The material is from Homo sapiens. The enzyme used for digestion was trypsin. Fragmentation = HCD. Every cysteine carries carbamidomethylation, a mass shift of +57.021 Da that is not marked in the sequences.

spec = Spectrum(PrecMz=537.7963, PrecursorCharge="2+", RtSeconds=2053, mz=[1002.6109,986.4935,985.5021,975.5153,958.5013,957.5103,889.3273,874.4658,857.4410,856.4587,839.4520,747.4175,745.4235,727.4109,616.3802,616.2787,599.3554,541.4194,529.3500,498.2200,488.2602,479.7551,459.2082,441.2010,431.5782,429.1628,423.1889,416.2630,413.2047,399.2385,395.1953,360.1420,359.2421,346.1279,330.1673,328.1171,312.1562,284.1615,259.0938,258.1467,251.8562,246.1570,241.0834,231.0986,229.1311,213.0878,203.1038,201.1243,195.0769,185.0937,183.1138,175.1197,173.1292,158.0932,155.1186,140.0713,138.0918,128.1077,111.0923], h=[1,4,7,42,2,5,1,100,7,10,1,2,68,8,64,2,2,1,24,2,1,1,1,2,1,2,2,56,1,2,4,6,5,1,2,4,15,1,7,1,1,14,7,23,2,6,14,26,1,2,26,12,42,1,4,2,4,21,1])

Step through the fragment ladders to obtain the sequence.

The 2+ precursor at m/z 537.7963 corresponds to a neutral mass of 1073.578 Da.

Stepping through the y ions from the C-terminus, beginning from water plus a proton (19.018):
y1 175.1197: +156.1019 = R
y2 246.1570: +71.0373 = A
y3 359.2421: +113.0851 = L/I
y4 416.2630: +57.0209 = G
y5 529.3500: +113.0870 = L/I
y6 616.3802: +87.0302 = S
y7 745.4235: +129.0433 = E
y8 874.4658: +129.0423 = E
y9 975.5153: +101.0495 = T
Between the last y ion and the whole peptide (MH+): 99.07 = V

b series from the N-terminal end, starting value H+ (1.007):
b2 201.1243: +200.1170 = a gap that could be L/I + S, or T + V
b3 330.1673: +129.0430 = E
b4 459.2082: +129.0409 = E

The peptide assignment is VTEESLGLAR, for which the calculated mass is 1073.572 Da. Caveat: nothing in these steps tells L from I.

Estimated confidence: 0.99
Fragment assignments: y(1) = 175.1197, y(2) = 246.1570, y(3) = 359.2421, y(4) = 416.2630, y(5) = 529.3500, y(6) = 616.3802, y(7) = 745.4235, y(8) = 874.4658, y(9) = 975.5153, y(9)^2+ = 488.2602, b(2) = 201.1243, b(3) = 330.1673, b(4) = 459.2082, y(1)-NH3 = 158.0932, y(2)-NH3 = 229.1311, y(4)-NH3 = 399.2385, y(6)-NH3 = 599.3554, y(7)-H2O = 727.4109, y(8)-H2O = 856.4587, y(8)-NH3 = 857.4410, y(9)-H2O = 957.5103, b(2)-H2O = 183.1138, b(3)-H2O = 312.1562, b(4)-H2O = 441.2010, a(2) = 173.1292, int(TE-CO) = 203.1038, int(TE-H2O) = 213.0878, int(TE) = 231.0986, int(EE-H2O) = 241.0834, int(SLG) = 258.1467, int(EE) = 259.0938, int(EES-H2O) = 328.1171, int(EES) = 346.1279, int(TEE) = 360.1420